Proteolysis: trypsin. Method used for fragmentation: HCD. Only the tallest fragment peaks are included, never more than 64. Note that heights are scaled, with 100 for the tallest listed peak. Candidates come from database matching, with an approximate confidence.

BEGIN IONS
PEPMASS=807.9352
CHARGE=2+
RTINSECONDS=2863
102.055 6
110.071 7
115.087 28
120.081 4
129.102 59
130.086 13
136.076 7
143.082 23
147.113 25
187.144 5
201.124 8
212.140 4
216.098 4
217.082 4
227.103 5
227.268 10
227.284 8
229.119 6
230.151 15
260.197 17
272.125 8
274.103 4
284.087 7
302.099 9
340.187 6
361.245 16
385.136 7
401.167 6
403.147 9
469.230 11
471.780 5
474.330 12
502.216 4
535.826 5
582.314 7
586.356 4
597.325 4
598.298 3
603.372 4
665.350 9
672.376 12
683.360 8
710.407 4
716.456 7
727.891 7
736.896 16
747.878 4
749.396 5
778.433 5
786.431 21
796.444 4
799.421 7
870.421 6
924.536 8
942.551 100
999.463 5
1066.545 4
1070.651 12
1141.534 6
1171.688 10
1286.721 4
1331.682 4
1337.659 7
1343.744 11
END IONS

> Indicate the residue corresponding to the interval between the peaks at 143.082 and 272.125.
Here the gap is 129.043, a match for glutamate (E) with its residue mass of 129.043.

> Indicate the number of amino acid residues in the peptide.
Number of residues: 14.

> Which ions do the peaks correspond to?
mz,ion
147.113,y1 +K
260.197,y2 +L
361.245,y3 +T
474.330,y4 +L
603.372,y5 +E
716.456,y6 +L
942.551,y8 +PE
471.780,y8^2
1070.651,y9 +K
535.826,y9^2
1171.688,y10 +T
586.356,y10^2
1286.721,y11 +D
1343.744,y12 +G
672.376,y12^2
736.896,y13^2 +E
143.082,b1 +(carb)-V
272.125,b2 +E
1141.534,b10
129.102,y1-18
130.086,y1-17
924.536,y8-18
727.891,y13-18^2
1337.659,b12-18
115.087,a1
799.421,prec-17^2
212.140,internal TK-18
217.082,internal DT
227.103,internal PE
230.151,internal TK
274.103,internal GDT
284.087,internal EGD-18
302.099,internal EGD
340.187,internal PEL
403.147,internal EGDT
469.230,internal PELE
582.314,internal PELEL
683.360,internal PELELT
102.055,imm. E

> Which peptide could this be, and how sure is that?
{"(carb)-VEGDTKPELELTLK": 0.90}

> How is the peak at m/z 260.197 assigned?
m/z 260.197 represents y2, namely the last 2 residues (LK), charge 1+.

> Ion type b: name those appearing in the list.
b1, b2 and b10.

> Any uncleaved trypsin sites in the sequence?
None present.